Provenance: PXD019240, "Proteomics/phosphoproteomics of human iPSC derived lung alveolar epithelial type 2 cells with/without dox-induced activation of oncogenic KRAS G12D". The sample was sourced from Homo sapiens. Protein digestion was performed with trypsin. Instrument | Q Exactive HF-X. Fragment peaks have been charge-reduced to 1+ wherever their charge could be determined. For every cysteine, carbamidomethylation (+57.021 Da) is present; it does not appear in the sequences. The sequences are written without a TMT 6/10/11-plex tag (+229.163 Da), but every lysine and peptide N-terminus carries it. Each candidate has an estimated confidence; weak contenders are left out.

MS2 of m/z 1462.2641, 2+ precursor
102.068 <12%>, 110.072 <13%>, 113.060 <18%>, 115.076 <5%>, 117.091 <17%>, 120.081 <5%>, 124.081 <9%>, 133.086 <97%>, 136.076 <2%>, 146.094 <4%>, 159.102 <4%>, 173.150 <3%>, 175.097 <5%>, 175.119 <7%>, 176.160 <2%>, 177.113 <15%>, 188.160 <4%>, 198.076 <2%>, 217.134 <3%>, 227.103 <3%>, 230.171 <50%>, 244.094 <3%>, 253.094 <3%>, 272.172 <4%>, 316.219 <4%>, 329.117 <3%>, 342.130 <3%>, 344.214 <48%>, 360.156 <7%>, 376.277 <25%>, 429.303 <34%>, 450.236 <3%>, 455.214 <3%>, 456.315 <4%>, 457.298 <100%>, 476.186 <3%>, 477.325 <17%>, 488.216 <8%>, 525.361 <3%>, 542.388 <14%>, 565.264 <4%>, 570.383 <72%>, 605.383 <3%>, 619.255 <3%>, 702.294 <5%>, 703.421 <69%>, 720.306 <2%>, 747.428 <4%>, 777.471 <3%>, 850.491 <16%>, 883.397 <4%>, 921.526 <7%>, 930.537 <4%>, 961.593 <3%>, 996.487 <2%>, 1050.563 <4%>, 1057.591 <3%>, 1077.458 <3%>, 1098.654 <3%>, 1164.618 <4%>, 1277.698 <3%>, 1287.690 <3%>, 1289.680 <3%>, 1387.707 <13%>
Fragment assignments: y1 +K at 376.277 | y2 +T at 477.325 | y4 +PE at 703.421 | y5 +F at 850.491 | y6 +A at 921.526 | y7 +E at 1050.563 | y8 +N at 1164.618 | y9 +L at 1277.698 | b1 +N at 344.214 | b2 +L at 457.298 | b3 +I at 570.383 | b7 at 1057.591 | b9 +MT at 1289.680 | a1 at 316.219 | a2 at 429.303 | a3 at 542.388 | int(PE) at 227.103 | int(DQ) at 244.094 | int(PFD) at 360.156 | int(PFDQ) at 488.216 | int(PFDQM) at 619.255 | int(PFDQMT) at 720.306 | imm. F at 120.081 | intact tag at 230.171
Peptide call: NLIPFDQMTIEDLNEAFPETK
ID confidence: firm
Elemental formula: C126[13C]8H209N27[15N]2O41S | Calculated mass: 2922.5091 Da | Share of listed intensity explained: 62% | Bonds covered: 13 of 20 | Species: Homo sapiens | Precursor neutral mass: 2922.514 Da | Order taken from the database: P4-Q7, M8-T9, I10-D12, P18-E19